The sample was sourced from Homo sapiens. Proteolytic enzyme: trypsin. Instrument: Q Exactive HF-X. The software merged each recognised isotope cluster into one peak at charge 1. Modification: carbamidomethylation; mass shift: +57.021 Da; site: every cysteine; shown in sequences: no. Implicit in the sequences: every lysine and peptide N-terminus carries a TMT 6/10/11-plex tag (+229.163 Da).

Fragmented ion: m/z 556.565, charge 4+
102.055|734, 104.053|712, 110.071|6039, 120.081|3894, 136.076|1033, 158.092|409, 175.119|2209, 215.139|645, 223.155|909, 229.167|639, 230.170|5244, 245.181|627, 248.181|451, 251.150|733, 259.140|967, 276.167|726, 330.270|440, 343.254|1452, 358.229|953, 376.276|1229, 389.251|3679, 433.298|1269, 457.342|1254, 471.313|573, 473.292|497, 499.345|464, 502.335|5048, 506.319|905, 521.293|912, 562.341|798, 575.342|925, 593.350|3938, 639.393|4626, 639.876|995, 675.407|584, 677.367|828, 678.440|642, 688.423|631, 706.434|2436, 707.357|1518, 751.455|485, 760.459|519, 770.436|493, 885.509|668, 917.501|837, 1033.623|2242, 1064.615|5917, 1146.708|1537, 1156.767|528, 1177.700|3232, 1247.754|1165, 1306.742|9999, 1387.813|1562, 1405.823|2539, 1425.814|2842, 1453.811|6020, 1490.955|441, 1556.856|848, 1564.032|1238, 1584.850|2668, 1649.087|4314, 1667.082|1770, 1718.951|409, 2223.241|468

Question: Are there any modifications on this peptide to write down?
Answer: None to report.

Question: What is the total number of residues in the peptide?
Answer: A total of 14 residues.

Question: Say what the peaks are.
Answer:
- y1 +R, 175.119
- y2 +T, 276.167
- y3 +L, 389.251
- y4 +I, 502.335
- y5 +H, 639.393
- y6 +M, 770.436
- y7 +F, 917.501
- b1 +Q, 358.229
- b2 +Y, 521.293
- b4 +AD, 707.357
- b5 +K, 1064.615
- b6 +L, 1177.700
- b7 +E, 1306.742
- b8 +F, 1453.811
- b9 +M, 1584.850
- y1-NH3, 158.092
- y2-NH3, 259.140
- a8, 1425.814
- a9, 1556.856
- p, 2223.241
- internal-LT, 215.139
- internal-HI-CO, 223.155
- internal-HI, 251.150
- internal-DK, 473.292
- immonium E, 102.055
- immonium M, 104.053
- immonium H, 110.071
- immonium F, 120.081
- immonium Y, 136.076
- tag ion, 230.170

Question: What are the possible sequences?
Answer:
  QYADKLEFMHILTR | 0.99

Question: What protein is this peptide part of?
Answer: Caspase-3 (CASP3, P42574), residues 225 to 238.

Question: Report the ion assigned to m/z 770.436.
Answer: The peak at m/z 770.436 comes from y6, that is, the last 6 residues (MHILTR), charge 1+.

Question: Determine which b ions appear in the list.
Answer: b1, b2, b4, b5, b6, b7, b8 and b9.